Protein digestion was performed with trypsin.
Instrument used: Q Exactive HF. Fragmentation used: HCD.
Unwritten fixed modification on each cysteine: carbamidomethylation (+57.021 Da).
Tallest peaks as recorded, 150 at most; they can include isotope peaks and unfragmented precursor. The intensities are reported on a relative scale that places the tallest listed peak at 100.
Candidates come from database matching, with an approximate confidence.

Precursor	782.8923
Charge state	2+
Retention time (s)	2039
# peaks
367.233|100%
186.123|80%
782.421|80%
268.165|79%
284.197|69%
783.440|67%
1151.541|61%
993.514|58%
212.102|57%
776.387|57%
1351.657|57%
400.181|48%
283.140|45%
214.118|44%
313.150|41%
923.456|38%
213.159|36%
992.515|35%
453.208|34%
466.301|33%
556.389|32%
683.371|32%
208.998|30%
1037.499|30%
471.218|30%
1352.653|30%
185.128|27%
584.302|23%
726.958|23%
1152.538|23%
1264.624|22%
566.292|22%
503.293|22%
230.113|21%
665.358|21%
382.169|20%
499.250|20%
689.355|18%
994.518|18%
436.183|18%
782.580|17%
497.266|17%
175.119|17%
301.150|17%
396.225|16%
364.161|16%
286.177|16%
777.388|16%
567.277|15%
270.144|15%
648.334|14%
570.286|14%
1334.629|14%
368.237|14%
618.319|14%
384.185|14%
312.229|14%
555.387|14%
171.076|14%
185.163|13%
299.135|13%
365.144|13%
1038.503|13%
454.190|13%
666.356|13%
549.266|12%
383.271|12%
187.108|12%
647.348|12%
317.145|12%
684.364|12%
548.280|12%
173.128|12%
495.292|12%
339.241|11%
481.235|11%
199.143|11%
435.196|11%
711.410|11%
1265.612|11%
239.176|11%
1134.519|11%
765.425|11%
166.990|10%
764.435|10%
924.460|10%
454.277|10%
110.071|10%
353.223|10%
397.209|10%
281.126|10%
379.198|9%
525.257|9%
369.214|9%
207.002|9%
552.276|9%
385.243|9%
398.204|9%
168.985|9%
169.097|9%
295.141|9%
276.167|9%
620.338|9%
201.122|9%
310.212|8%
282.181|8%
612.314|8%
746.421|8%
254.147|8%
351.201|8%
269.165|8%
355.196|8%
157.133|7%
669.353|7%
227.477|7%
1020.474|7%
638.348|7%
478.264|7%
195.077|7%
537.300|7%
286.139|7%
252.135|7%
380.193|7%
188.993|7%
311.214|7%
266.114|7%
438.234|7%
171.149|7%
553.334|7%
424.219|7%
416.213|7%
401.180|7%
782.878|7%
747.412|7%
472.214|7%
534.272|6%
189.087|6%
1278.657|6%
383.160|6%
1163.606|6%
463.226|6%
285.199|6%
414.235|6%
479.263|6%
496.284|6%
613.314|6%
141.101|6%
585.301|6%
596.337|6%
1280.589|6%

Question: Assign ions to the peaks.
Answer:
186.123: a2
1151.541: y10
776.387: y7
1351.657: y12
283.140: b3-H2O
214.118: b2
923.456: y8
1037.499: y9
1352.653: y12 M+1
1152.538: y10 M+1
1264.624: y11
503.293: y4
689.355: y6
175.119: y1
301.150: b3
396.225: b4-H2O
777.388: y7 M+1
1334.629: y12-NH3
618.319: y5
1038.503: y9 M+1
1134.519: y10-NH3
924.460: y8 M+1
397.209: b4-NH3
276.167: y2
1020.474: y9-NH3
414.235: b4

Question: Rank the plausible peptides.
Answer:
1. NVSLNNFSADQVTR (confidence 0.99)